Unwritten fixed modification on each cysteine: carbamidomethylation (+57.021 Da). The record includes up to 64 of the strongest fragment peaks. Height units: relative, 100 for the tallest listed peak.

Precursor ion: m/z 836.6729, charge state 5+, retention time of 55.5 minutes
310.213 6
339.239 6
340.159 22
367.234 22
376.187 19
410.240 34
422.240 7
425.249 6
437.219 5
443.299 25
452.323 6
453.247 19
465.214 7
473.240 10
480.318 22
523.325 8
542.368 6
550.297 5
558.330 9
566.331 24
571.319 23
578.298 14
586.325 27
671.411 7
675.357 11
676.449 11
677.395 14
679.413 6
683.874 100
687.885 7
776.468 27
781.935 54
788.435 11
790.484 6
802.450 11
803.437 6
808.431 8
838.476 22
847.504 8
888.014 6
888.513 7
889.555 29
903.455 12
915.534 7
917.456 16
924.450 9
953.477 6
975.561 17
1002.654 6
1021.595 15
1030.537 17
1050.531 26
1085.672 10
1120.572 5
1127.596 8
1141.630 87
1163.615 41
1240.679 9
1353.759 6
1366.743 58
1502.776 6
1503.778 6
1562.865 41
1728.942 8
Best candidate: FVEPIPYGFLPQNILPLAQPAVVLPVPQPEIMEVPKAK, probability 99%
Modified residues: none
Elemental formula: C201H316N44O50S
Observed mass: 4178.328 Da
Order taken from the database: F1-E3, P6-G8, P11-N13, P16-Q19, P20-V22, P25-V26, P27-Q28, P29-E30, P35-K38
Explained peaks: 443.299 -> y4+, 542.368 -> y5+, 671.411 -> y6+, 802.450 -> y7+, 915.534 -> y8+, 1141.630 -> y10+, 571.319 -> y10++, 1366.743 -> y12+, 683.874 -> y12++, 1562.865 -> y14+, 781.935 -> y14++, 838.476 -> y15++, 888.014 -> y16++, 1021.595 -> y19++, 376.187 -> b3+, 473.240 -> b4+, 586.325 -> b5+, 903.455 -> b8+, 1050.531 -> b9+, 1163.615 -> b10+, 1502.776 -> b13+, 1728.942 -> b15+, 675.357 -> y12-NH3++, 558.330 -> a5+, 310.213 -> VLP internal, 367.234 -> PAVV internal, 410.240 -> PLAQ internal, 422.240 -> PVPQ internal, 453.247 -> LPQN internal, 465.214 -> PYGF internal, 480.318 -> PAVVL internal, 566.331 -> PQNIL internal, 578.298 -> PYGFL internal, 888.513 -> y16++ iso1, 1503.778 -> b13+ iso1

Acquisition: The sample is from Homo sapiens. Experimental condition: material: breast milk. Acquired with HCD fragmentation.